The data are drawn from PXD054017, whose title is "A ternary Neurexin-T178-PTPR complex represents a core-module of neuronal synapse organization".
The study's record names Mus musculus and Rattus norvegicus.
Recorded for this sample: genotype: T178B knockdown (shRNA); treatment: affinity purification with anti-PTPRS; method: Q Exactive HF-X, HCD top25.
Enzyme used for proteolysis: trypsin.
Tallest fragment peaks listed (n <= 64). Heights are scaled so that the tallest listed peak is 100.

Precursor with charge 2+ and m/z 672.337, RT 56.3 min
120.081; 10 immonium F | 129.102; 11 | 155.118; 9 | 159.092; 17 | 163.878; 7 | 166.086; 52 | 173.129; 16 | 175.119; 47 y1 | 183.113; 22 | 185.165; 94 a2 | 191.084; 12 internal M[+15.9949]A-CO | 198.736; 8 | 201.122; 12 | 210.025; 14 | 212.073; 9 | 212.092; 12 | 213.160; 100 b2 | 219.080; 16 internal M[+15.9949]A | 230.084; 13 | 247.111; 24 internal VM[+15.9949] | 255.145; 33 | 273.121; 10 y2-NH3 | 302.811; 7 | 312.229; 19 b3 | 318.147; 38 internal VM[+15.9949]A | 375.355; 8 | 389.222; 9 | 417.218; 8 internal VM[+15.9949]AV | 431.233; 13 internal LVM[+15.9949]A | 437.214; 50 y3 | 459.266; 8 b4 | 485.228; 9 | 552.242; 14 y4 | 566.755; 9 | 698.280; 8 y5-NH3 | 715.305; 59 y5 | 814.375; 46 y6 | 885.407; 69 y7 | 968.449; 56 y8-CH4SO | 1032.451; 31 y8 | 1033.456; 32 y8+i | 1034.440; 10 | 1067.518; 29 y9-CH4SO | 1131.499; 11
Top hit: VLVM[+15.9949]AVYDFDR (prob. 99%)
Modified residues: oxidation on M4; Elemental formula: C61H94N14O18S; Calculated monoisotopic mass: 1342.6591 Da; Intensity explained: 73%; Cleavages seen: 8 of 10; Measured neutral mass: 1342.659 Da; Residues the ladder does not order: V1-L2, F9-D10